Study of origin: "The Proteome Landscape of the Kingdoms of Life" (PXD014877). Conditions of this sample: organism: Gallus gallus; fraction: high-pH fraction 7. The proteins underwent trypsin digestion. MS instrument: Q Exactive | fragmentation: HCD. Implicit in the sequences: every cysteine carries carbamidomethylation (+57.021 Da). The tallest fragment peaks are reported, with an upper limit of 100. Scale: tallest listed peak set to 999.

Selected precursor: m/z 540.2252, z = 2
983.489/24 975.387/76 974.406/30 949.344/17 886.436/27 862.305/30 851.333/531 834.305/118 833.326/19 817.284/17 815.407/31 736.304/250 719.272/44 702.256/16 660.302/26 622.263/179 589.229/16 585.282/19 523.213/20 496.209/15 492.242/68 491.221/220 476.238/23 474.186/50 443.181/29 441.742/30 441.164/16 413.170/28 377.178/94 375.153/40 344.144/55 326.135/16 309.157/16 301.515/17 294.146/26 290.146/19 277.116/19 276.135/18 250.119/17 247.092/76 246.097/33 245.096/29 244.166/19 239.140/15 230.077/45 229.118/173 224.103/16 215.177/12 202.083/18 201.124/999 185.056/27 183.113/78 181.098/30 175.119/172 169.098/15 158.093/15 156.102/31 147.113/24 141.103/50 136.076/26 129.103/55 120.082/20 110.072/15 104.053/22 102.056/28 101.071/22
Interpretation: DLDNMNSDR - secure
PTMs: none | Formula: C40H66N14O19S | Monoisotopic mass: 1078.4349 Da | Matched intensity: 69% | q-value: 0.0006 | Measured neutral mass: 1078.436 Da | Stretches of unproven order: D1-L2
Peak identities: 175.119 is y1+, 290.146 is y2+, 377.178 is y3+, 491.221 is y4+, 622.263 is y5+, 736.304 is y6+, 851.333 is y7+, 229.118 is b2+, 344.144 is b3+, 589.229 is b5+, 158.093 is y1-NH3+, 719.272 is y6-NH3+, 833.326 is y7-H2O+, 834.305 is y7-NH3+, 326.135 is b3-H2O+, 441.164 is b4-NH3+, 201.124 is a2+, 202.083 is internal NS, 230.077 is internal DN, 104.053 is Imm-M